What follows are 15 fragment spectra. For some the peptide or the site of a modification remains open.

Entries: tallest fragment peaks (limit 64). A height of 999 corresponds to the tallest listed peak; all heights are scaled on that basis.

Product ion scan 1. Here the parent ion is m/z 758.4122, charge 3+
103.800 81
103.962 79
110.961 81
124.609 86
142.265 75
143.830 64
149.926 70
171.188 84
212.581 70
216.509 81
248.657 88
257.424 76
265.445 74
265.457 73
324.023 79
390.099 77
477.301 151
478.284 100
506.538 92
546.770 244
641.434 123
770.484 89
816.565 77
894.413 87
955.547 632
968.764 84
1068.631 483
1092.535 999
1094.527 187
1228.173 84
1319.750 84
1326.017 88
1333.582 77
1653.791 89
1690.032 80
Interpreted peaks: 546.770 (y9++), 641.434 (b4), 894.413 (y7), 955.547 (b7), 1068.631 (b8), 1092.535 (y9)
Assignment: (+229.16)-IGQLQGEIIPTSFYHQGR, weak, 60%

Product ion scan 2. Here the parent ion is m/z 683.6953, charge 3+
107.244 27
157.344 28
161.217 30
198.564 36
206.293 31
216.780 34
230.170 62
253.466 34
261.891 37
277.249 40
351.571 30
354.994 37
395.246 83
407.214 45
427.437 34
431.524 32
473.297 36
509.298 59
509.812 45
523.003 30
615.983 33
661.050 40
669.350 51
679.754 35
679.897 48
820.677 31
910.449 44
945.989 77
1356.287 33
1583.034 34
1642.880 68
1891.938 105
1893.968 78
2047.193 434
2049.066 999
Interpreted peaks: 230.170 (tag ion), 407.214 (y3), 669.350 (b3), 910.449 (b6-H2O), 1642.880 (b10), 2049.066 (p)
Assignment: (+229.16)-YFETSALK(+229.16)EDMTR, weak, 60%

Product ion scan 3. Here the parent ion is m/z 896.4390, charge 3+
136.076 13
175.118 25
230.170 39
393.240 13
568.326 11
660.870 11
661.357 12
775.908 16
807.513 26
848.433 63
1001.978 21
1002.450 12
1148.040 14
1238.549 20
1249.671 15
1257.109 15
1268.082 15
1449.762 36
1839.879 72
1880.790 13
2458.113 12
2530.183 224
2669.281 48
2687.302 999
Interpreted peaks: 136.076 (imm Y), 175.118 (y1), 230.170 (tag ion), 393.240 (b1), 568.326 (b6++), 660.870 (b8++), 775.908 (b10++), 807.513 (b3), 848.433 (y6), 1001.978 (b13++), 1148.040 (y17++), 1238.549 (y9), 1249.671 (b7), 1257.109 (b17++), 1449.762 (b9), 1839.879 (b12), 1880.790 (y15), 2687.302 (p)
Assignment: (+229.16)-YGK(+229.16)PGC(+71.04)NAETC(+71.04)DYFLSYR, very strong, 99%
PTMs: a TMT 6/10/11-plex tag on the N-terminus, a TMT 6/10/11-plex tag on K3, propionamide on C6 and propionamide on C11
Precursor mass error: +1.0 ppm
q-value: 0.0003

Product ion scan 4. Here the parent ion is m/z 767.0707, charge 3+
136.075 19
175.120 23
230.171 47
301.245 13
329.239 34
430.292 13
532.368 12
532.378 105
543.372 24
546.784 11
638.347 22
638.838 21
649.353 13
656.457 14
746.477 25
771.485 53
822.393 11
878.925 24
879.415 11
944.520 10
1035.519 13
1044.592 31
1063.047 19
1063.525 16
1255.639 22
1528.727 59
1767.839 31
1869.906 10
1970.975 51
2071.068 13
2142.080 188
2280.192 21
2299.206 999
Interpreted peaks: 136.075 (imm Y), 175.120 (y1), 230.171 (tag ion), 301.245 (a1), 329.239 (b1), 430.292 (b2), 532.378 (y2), 543.372 (b3), 546.784 (y7++), 656.457 (b4), 746.477 (y4), 771.485 (b5), 822.393 (y12++), 878.925 (y13++), 1044.592 (b8), 1063.047 (b15++), 1255.639 (y8), 1528.727 (y11), 1767.839 (b14), 1869.906 (y14), 1970.975 (y15), 2299.206 (p)
Assignment: (+229.16)-VTLLDGSEYGC(+71.04)DVDK(+229.16)R, very strong, 99%
PTMs: a TMT 6/10/11-plex tag on the N-terminus, propionamide on C11 and a TMT 6/10/11-plex tag on K15
Precursor mass error: -1.2 ppm
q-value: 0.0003

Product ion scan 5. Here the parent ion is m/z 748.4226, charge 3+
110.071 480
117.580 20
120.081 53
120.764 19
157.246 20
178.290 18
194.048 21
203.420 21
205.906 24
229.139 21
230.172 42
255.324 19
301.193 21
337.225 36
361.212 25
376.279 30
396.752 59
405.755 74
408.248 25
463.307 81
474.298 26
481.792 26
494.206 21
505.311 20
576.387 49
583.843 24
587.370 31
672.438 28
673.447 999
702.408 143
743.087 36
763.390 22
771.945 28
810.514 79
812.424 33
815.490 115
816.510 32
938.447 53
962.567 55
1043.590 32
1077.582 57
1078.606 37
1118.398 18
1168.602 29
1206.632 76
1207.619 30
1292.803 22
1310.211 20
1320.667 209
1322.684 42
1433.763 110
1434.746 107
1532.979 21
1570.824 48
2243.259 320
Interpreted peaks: 110.071 (imm H), 120.081 (imm F), 230.172 (tag ion), 337.225 (y4++), 361.212 (b1), 376.279 (y1), 396.752 (y5-H2O++), 405.755 (y5++), 463.307 (y2), 474.298 (b2), 576.387 (y3), 583.843 (y8++), 587.370 (b3), 673.447 (y4), 702.408 (b4), 810.514 (y5), 815.490 (b5), 962.567 (b6), 1077.582 (b7), 1206.632 (b8), 1320.667 (b9), 1433.763 (b10), 1570.824 (b11), 2243.259 (p)
Assignment: (+229.16)-MLLDIFDENLHPLSK(+229.16), very strong, 99%
PTMs: a TMT 6/10/11-plex tag on the N-terminus and a TMT 6/10/11-plex tag on K15
Precursor mass error: +1.0 ppm
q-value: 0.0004

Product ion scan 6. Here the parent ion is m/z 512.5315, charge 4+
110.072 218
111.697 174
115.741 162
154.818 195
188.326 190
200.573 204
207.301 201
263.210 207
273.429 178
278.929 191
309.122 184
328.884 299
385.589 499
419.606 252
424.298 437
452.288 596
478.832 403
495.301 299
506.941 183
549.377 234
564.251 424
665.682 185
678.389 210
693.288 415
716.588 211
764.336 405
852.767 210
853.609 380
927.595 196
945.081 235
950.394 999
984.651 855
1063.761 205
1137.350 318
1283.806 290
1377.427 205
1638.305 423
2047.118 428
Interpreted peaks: 110.072 (imm H), 328.884 (b4+++), 385.589 (b6+++), 424.298 (b3++), 452.288 (b8+++), 495.301 (b9+++), 549.377 (b5++), 564.251 (y4), 693.288 (y5), 764.336 (y6), 950.394 (y8), 984.651 (b4), 1283.806 (b7), 2047.118 (p)
Assignment: (+229.16)-LK(+229.16)FHLGEAEMEER, very strong, 99%
PTMs: a TMT 6/10/11-plex tag on the N-terminus and a TMT 6/10/11-plex tag on K2
Precursor mass error: -0.2 ppm
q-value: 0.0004

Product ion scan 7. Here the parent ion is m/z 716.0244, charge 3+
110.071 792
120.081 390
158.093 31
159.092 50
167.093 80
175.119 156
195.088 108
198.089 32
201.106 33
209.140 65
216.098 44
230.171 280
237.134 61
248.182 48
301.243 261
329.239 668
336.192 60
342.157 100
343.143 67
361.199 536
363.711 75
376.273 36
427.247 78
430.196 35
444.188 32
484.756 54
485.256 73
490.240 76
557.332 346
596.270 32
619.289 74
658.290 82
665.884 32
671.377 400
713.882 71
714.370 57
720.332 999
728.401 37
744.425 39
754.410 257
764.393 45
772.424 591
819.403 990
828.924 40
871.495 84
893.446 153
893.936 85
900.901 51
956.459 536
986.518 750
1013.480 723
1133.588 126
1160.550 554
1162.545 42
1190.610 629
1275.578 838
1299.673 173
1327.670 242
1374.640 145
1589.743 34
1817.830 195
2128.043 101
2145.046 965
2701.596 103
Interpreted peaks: 110.071 (imm H), 120.081 (imm F), 158.093 (y1-NH3), 159.092 (imm W), 167.093 (int GH-CO), 175.119 (y1), 195.088 (int GH), 198.089 (int NT-H2O), 209.140 (int HV-CO), 216.098 (int NT), 230.171 (tag ion), 237.134 (int HV), 301.243 (a1), 329.239 (b1), 342.157 (int FGH), 343.143 (int PMN), 361.199 (y2), 430.196 (int NTVD), 490.240 (y3), 557.332 (b3), 619.289 (y4), 658.290 (int PMNTVD), 671.377 (b4), 720.332 (y5), 744.425 (a5), 754.410 (b5-H2O), 764.393 (b12++), 772.424 (b5), 819.403 (y6), 828.924 (b13++), 871.495 (b6), 893.446 (b14++), 900.901 (y15-NH3++), 956.459 (y7), 986.518 (b7), 1013.480 (y8), 1133.588 (b8), 1160.550 (y9), 1190.610 (b9), 1275.578 (y10), 1299.673 (a10), 1327.670 (b10), 1374.640 (y11), 1589.743 (y13), 1817.830 (y15)
Assignment: (+229.16)-VPMNTVDFGHVTEEWR, very strong, 99%
PTMs: a TMT 6/10/11-plex tag on the N-terminus
Precursor mass error: -0.1 ppm
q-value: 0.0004

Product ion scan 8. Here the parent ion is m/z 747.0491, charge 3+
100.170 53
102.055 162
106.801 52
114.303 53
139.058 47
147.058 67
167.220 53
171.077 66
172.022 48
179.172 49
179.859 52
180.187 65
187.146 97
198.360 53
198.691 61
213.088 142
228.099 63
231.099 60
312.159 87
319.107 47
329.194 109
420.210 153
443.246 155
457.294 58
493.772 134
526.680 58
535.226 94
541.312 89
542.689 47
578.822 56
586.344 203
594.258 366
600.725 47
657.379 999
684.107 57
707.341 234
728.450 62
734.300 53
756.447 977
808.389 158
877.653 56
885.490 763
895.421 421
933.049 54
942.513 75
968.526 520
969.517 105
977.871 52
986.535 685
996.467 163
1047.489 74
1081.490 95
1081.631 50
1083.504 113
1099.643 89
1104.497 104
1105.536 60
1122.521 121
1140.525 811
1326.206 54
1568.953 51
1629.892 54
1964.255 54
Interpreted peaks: 102.055 (imm E), 493.772 (y9++), 541.312 (y10-H2O++), 578.822 (y11++), 968.526 (y9-H2O), 969.517 (y9-NH3), 986.535 (y9), 1083.504 (b7), 1122.521 (b8-H2O), 1140.525 (b8)
Assignment: (+229.16)-DC(+71.04)SRSSFGLSSVAEIPQR, weak, 60%

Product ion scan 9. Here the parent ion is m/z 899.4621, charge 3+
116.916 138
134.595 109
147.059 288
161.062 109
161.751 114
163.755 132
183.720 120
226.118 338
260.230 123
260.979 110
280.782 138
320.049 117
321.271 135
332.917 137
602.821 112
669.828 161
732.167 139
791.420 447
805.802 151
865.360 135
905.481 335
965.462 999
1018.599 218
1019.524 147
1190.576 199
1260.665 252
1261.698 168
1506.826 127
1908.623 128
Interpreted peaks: 226.118 (int PQ), 791.420 (b5), 905.481 (y7), 965.462 (b6), 1190.576 (b8), 1260.665 (y10), 1506.826 (y12)
Assignment: (+229.16)-MVTTEC(+71.04)PQFVQNINIENLFR, strong, 90%
PTMs: a TMT 6/10/11-plex tag on the N-terminus and propionamide on C6
Precursor mass error: -0.7 ppm
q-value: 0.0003

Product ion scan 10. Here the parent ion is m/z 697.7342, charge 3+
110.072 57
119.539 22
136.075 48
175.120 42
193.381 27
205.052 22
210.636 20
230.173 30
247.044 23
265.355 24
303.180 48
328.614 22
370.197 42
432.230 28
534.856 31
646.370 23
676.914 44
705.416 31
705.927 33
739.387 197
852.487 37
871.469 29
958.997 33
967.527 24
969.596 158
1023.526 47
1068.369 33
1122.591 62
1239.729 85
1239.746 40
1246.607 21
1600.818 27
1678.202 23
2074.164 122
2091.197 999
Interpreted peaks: 110.072 (imm H), 175.120 (y1), 230.173 (tag ion), 303.180 (y2), 370.197 (y6++), 676.914 (b10++), 705.416 (b11++), 739.387 (y6), 969.596 (b6), 1023.526 (y9), 1122.591 (y10), 1239.729 (b9), 2091.197 (p)
Assignment: (+229.16)-LRELLDVGNIGHLEQR, strong, 90%
PTMs: a TMT 6/10/11-plex tag on the N-terminus
Precursor mass error: +0.4 ppm
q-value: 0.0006

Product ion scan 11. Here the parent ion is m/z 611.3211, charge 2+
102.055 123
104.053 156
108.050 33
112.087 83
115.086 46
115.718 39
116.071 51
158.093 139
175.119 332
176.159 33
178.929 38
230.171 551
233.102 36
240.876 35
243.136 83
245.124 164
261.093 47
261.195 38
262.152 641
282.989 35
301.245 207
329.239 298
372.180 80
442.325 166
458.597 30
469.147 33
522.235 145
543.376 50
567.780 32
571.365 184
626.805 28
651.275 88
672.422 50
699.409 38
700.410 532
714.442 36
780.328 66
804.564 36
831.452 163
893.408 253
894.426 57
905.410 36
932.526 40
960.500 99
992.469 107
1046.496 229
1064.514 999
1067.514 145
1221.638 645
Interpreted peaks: 102.055 (imm E), 104.053 (imm M), 112.087 (imm R-NH3), 158.093 (y1-NH3), 175.119 (y1), 230.171 (tag ion), 243.136 (int LE), 245.124 (y2-NH3), 261.093 (int EM), 262.152 (y2), 301.245 (a1), 329.239 (b1), 372.180 (int LEE), 442.325 (b2), 522.235 (y4), 543.376 (a3), 571.365 (b3), 651.275 (y5), 700.410 (b4), 780.328 (y6), 831.452 (b5), 893.408 (y7), 960.500 (b6), 1221.638 (p)
Assignment: (+229.16)-VLEEMESR, very strong, 99%
PTMs: a TMT 6/10/11-plex tag on the N-terminus
Precursor mass error: +0.2 ppm
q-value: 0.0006

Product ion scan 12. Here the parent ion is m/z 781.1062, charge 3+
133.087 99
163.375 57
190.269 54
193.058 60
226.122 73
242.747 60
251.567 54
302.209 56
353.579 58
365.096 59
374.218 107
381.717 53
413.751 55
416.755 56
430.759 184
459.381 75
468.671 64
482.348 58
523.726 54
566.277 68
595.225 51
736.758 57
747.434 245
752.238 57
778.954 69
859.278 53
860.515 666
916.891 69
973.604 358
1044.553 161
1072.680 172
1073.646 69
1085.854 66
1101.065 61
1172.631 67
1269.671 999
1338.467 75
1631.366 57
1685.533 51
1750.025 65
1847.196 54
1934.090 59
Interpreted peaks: 226.122 (int PQ), 747.434 (b5), 860.515 (b6), 973.604 (b7), 1044.553 (y9), 1072.680 (b8), 1172.631 (y10), 1269.671 (y11)
Assignment: (+229.16)-SYPGLLIVPQSIQDNALQR, strong, 90%
PTMs: a TMT 6/10/11-plex tag on the N-terminus
Precursor mass error: -1.6 ppm
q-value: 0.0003

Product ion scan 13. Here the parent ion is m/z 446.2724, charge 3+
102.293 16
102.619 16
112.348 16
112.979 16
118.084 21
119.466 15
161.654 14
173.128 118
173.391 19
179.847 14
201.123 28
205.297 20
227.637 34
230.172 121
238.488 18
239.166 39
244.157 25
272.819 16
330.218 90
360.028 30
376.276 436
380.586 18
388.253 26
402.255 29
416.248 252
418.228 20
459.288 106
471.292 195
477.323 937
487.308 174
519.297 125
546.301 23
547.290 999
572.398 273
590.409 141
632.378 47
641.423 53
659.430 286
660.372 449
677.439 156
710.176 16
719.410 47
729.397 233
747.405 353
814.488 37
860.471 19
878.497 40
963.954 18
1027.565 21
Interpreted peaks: 173.128 (int LS-CO), 201.123 (int LS), 230.172 (tag ion), 239.166 (y2++), 330.218 (y4-H2O++), 376.276 (y1), 388.253 (a1), 416.248 (b1), 477.323 (y2), 519.297 (a2), 547.290 (b2), 572.398 (y3-H2O), 590.409 (y3), 632.378 (a3), 659.430 (y4-H2O), 660.372 (b3), 677.439 (y4), 719.410 (a4), 729.397 (b4-H2O), 747.405 (b4)
Assignment: (+229.16)-WMLSLTK(+229.16), very strong, 99%
PTMs: a TMT 6/10/11-plex tag on the N-terminus and a TMT 6/10/11-plex tag on K7
Precursor mass error: -2.7 ppm
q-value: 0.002

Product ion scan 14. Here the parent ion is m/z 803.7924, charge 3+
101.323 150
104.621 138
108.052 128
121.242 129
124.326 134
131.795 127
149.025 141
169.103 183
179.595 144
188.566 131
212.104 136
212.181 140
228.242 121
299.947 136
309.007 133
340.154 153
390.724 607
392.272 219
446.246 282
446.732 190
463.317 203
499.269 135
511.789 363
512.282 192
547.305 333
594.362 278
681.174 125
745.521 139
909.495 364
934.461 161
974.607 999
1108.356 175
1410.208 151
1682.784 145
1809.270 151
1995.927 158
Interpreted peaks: 463.317 (y2), 974.607 (y7)
Assignment: (+229.16)-YAIC(+71.04)SALAASALPALVMSK(+229.16), weak, 60%

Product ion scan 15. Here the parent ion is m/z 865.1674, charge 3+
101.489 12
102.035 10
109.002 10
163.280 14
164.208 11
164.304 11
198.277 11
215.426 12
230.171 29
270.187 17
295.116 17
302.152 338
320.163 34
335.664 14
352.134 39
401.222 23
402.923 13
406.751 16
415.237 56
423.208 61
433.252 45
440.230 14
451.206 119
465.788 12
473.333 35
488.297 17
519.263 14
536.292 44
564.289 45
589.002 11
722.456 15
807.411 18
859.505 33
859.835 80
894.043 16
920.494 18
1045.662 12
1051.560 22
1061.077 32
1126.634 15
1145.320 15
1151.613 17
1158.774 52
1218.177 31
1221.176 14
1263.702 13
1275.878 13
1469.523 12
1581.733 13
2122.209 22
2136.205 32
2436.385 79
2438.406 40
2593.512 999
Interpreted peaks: 230.171 (tag ion), 473.333 (y2), 722.456 (y9++), 807.411 (b5), 859.505 (p-NH3+++), 859.835 (p-NH3+++ 13C), 894.043 (y12++), 920.494 (b6), 1045.662 (y5), 1061.077 (b15++), 1158.774 (y6), 1263.702 (b9), 2136.205 (y15)
Assignment: (+229.16)-IDFSDIMVLGDINTK(+229.16)PK(+229.16), strong, 90%
PTMs: a TMT 6/10/11-plex tag on the N-terminus, a TMT 6/10/11-plex tag on K15 and a TMT 6/10/11-plex tag on K17
Precursor mass error: -0.1 ppm
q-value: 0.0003

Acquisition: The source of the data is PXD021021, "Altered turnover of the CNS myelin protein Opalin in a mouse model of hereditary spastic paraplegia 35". Material from Mus musculus was analysed. The study asks how loss of fatty acid 2-hydroxylase (FA2H), the cause of spastic paraplegia 35, changes the protein make-up of central nervous system myelin. Brain myelin from wild-type and FA2H knockout mice aged 6, 13 and 17 months was compared by TMT-labelled quantitative proteomics. Myelin purified from brain by sucrose gradient; acetone precipitation, DTT reduction, acrylamide alkylation, trypsin digestion, TMTsixplex labelling, OFFGEL fractionation (12 fractions), StageTip desalting; Easy-nLC C18 60 min gradient, Orbitrap Velos HCD top10. The protein sample was treated with trypsin for digestion. Spectra from LTQ Orbitrap Velos. These are deconvoluted peaks, so an ion of higher charge, the precursor included, can appear at its 1+ m/z.